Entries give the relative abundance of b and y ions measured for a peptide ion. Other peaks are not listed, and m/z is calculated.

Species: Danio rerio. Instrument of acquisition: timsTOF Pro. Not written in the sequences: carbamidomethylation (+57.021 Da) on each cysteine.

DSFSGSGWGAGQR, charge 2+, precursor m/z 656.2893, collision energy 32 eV
203.07 12 b2, 350.13 27 b3, 360.20 32 y3, 431.24 23 y4
437.17 25 b4, 488.26 100 y5, 581.22 12 b6, 674.34 55 y6
731.36 27 y7, 818.39 28 y8, 824.32 11 b8, 875.41 39 y9
962.44 14 y10, 1109.51 13 y11

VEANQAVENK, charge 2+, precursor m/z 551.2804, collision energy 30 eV
229.12 20 b2, 261.16 72 y2, 300.16 18 b3, 390.20 90 y3
414.20 57 b4, 489.27 69 y4, 542.26 75 b5, 560.30 62 y5
613.29 18 b6, 688.36 18 y6, 712.36 71 b7, 802.41 90 y7
873.44 100 y8, 1002.49 61 y9

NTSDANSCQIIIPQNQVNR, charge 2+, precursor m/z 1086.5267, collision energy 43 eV
216.10 10 b2, 289.16 10 y2, 303.13 27 b3, 388.23 78 y3
418.16 47 b4, 489.19 54 b5, 516.29 54 y4, 603.24 32 b6
630.33 67 y5, 690.27 65 b7, 758.39 12 y6, 855.44 100 y7
968.53 93 y8, 978.36 24 b9, 1081.61 27 y9, 1091.44 34 b10
1194.70 19 y10, 1204.53 10 b11, 1317.61 21 b12

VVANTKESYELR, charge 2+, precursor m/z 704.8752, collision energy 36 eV
199.14 19 b2, 270.18 23 b3, 288.20 58 y2, 384.22 28 b4
417.25 14 y3, 485.27 27 b5, 580.31 25 y4, 613.37 10 b6
667.34 85 y5, 742.41 28 b7, 796.38 32 y6, 829.44 24 b8
924.48 100 y7, 1025.53 29 y8, 1121.55 10 b10, 1139.57 29 y9
1210.61 29 y10

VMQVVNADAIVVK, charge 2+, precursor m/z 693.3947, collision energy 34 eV
231.12 56 b2, 246.18 41 y2, 345.25 20 y3, 359.17 100 b3
458.24 69 b4, 458.33 47 y4, 529.37 32 y5, 557.31 11 b5
644.40 72 y6, 671.35 17 b6, 715.43 38 y7, 742.39 45 b7
829.48 61 y8, 857.42 18 b8, 928.46 41 b9, 928.55 36 y9
1027.61 66 y10, 1041.54 9 b10, 1155.67 17 y11, 1286.71 11 y12